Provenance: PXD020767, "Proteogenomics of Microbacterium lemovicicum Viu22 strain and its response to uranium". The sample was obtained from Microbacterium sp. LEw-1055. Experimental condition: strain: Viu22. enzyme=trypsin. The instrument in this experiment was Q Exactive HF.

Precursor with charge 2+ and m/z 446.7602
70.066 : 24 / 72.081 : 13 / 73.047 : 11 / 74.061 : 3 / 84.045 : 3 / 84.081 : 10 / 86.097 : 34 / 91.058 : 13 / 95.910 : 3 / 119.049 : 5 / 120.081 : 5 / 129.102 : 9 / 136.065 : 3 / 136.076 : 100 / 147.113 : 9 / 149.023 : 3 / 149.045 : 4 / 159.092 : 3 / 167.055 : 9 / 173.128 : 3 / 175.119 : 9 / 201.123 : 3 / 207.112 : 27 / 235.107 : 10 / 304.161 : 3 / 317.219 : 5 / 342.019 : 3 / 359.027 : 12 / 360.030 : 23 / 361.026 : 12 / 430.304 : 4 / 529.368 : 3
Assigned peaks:
m/z 147.113: y1 +K
m/z 317.219: y3 +GL
m/z 430.304: y4 +L
m/z 529.368: y5 +V
m/z 235.107: b2 +YA
m/z 129.102: y1-H2O
m/z 207.112: a2
m/z 72.081: V immonium
m/z 84.045: E-H2O immonium
m/z 84.081: K-NH3 immonium
m/z 86.097: L/I immonium
m/z 136.076: Y immonium
Candidate sequences: {"YAEVLGLK": "99%"}
PTMs: none | Molecular formula: C42H69N9O12 | Calculated monoisotopic mass: 891.5066 Da | Mass error: -0.8 ppm | Cleavages seen: 5 of 7 | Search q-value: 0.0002 | Residues the ladder does not order: Y1-A2, G6-L7